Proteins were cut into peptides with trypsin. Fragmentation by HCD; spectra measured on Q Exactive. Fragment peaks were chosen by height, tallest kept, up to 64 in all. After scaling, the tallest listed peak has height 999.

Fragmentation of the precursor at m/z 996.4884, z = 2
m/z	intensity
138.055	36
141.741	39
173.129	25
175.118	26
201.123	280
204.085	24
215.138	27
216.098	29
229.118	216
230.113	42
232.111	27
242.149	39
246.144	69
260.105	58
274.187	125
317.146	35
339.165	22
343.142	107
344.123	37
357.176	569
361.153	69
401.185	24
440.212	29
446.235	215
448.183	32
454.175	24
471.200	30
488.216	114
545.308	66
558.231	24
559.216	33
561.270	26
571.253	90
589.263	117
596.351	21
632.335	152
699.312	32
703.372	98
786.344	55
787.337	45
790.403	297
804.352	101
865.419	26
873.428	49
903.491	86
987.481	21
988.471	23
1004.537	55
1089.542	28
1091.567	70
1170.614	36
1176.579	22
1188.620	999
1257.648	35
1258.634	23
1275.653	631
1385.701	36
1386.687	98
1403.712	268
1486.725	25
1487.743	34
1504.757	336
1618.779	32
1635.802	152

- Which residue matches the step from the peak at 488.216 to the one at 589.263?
  Observed difference: 101.047. Matching residue: threonine (T). Residue mass: 101.048.

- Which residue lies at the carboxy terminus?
  The residue is valine (V).

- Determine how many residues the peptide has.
  Length: 19 residues.

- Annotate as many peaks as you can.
  274.19,y2
446.24,y4
545.31,y5
632.34,y6
703.37,y7
790.40,y8
903.49,y9
1004.54,y10
1091.57,y11
1188.62,y12
1275.65,y13
1403.71,y14
1504.76,y15
1635.80,y16
229.12,b2
357.18,b3
488.22,b4
589.26,b5
804.35,b7
1170.61,y12-H2O
1257.65,y13-H2O
1258.63,y13-NH3
1385.70,y14-H2O
1386.69,y14-NH3
1487.74,y15-NH3
1618.78,y16-NH3
873.43,y17-H2O^2
339.17,b3-H2O
571.25,b5-H2O
699.31,b6-H2O
786.34,b7-H2O
201.12,a2
561.27,a5
987.48,precursor-H2O^2
215.14,internal-TL
216.10,internal-QS
230.11,internal-TQ
232.11,internal-QM-CO
242.15,internal-IQ
260.11,internal-QM
317.15,internal-TQS
343.14,internal-QMT-H2O
361.15,internal-QMT
448.18,internal-MTQS

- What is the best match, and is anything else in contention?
  1) DIQMTQSPSTLSASVGDRV | secure